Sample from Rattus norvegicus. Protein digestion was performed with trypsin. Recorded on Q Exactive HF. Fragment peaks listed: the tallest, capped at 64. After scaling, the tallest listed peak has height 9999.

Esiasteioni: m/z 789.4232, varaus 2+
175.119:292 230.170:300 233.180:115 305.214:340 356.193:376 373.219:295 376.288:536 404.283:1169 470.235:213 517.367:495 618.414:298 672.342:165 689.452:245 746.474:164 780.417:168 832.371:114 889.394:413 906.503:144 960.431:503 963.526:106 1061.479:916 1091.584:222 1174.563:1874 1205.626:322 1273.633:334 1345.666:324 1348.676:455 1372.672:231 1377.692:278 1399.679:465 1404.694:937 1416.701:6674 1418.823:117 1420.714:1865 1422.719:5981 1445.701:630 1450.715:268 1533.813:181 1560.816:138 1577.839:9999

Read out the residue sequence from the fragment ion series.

The precursor ion at m/z 789.4232 carries charge 2+, so its neutral mass is 1576.832 Da.

The y-ion series, read from the C-terminus, with a start of 19.018 (water plus a proton):
y1 175.119: +156.101 = R
y3 373.219: +198.100 = possibly P + T
y ion 672.342: +299.123 = an unresolved gap
y ion 832.371: +160.029 = C(+57.02)
y ion 889.394: +57.023 = G
y ion 960.431: +71.037 = A
y ion 1061.479: +101.048 = T
y ion 1174.563: +113.084 = L/I
Final y -> MH+: 403.28 = V with the terminal +304.21

b ladder, read from the N-terminal end, beginning with a proton (1.007):
b1 404.283: +403.276 = V with the terminal +304.21
b2 517.367: +113.084 = L/I
b3 618.414: +101.047 = T
b4 689.452: +71.038 = A
b5 746.474: +57.022 = G
b6 906.503: +160.029 = C(+57.02)
b7 963.526: +57.023 = G
b8 1091.584: +128.058 = Q
b9 1205.626: +114.042 = N
(MH+ - H2O) less the final b ion: 354.20 = an unresolved gap

Together the steps give (+304.21)-VLTAGC(+57.02)GQN<gap 198.100>R, with each open stretch written as its mass. Any L could be I.

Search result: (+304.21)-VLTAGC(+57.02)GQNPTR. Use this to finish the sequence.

PT weighs 198.100, for the gap of 198.100.
Whole peptide: calculated 1576.832 Da, measured 1576.832.

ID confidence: 99%
Fragment assignments: 175.119 is y1; 305.214 is tag ion; 356.193 is y3-NH3; 373.219 is y3; 376.288 is a1; 404.283 is b1; 470.235 is y4-NH3; 517.367 is b2; 618.414 is b3; 672.342 is y6; 689.452 is b4; 746.474 is b5; 780.417 is precursor-H2O²⁺; 832.371 is y7; 889.394 is y8; 906.503 is b6; 960.431 is y9; 963.526 is b7; 1061.479 is y10; 1091.584 is b8; 1174.563 is y11; 1205.626 is b9; 1577.839 is precursor